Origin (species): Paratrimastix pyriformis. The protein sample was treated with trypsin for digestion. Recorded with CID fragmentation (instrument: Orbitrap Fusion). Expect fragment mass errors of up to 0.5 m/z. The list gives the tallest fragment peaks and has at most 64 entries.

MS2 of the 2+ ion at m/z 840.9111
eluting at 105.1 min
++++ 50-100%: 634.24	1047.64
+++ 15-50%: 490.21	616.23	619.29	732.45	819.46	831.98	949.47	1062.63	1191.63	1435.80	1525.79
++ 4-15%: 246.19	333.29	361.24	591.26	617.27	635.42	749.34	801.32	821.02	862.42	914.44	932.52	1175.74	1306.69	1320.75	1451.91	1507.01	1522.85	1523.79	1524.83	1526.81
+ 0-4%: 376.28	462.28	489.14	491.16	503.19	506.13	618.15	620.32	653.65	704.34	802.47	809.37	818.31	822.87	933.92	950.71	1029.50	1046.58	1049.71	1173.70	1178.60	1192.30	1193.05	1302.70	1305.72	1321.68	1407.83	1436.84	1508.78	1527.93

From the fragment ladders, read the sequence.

Precursor (2+) at m/z 840.9111: neutral mass 1679.808 Da.

y ladder as read from the C-terminus, with water plus a proton (19.018) as the base:
y2 246.19: +227.17 = a gap consistent with A + R, or L/I + N, or Q + V
y(n) 634.24: +388.05 = a gap, left open
y(n) 749.34: +115.10 = D
y(n) 862.42: +113.08 = L/I
y(n) 949.47: +87.05 = S
y(n) 1062.63: +113.16 = L/I
y(n) 1191.63: +129.00 = E
y(n) 1320.75: +129.12 = E
Spacing between the final y ion and MH+: 360.06 = M with the terminal +229.16

b series, read from the N-terminus, starting from a proton (1.007):
b1 361.24: +360.23 = M with the terminal +229.16
b2 490.21: +128.97 = E
b3 619.29: +129.08 = E
b4 732.45: +113.16 = L/I
b5 819.46: +87.01 = S
b6 932.52: +113.06 = L/I
b7 1047.64: +115.12 = D
b8 1175.74: +128.10 = Q
b9 1306.69: +130.95 = M
b10 1435.80: +129.11 = E
Remainder from the last b ion to MH+ minus water: 227.00 = a gap consistent with A + R, or L/I + N, or Q + V

These steps get as far as [TMT6plex]-MEELSLDQME[227.17], leaving the gaps open. L = Leu or Ile.

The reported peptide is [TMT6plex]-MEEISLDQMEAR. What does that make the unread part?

227.17: AR, 227.138 by calculation
Peptide mass: 1679.806 Da (calculated).

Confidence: confident
Peak assignments:
- y2, 246.19
- a1, 333.29
- b1, 361.24
- a2, 462.28
- b2, 490.21
- b2 13C, 491.16
- a3, 591.26
- b3, 619.29
- b3 13C, 620.32
- y5, 634.24
- y5 13C, 635.42
- a4, 704.34
- b4, 732.45
- y6, 749.34
- b5-18, 801.32
- b5, 819.46
- p-18^2+, 831.98
- y7, 862.42
- b6-18, 914.44
- b6, 932.52
- y8, 949.47
- b7, 1047.64
- y9, 1062.63
- y10-18, 1173.70
- b8, 1175.74
- y10, 1191.63
- y11-18, 1302.70
- b9, 1306.69
- y11, 1320.75
- y11 13C, 1321.68
- b10, 1435.80
- b10 13C, 1436.84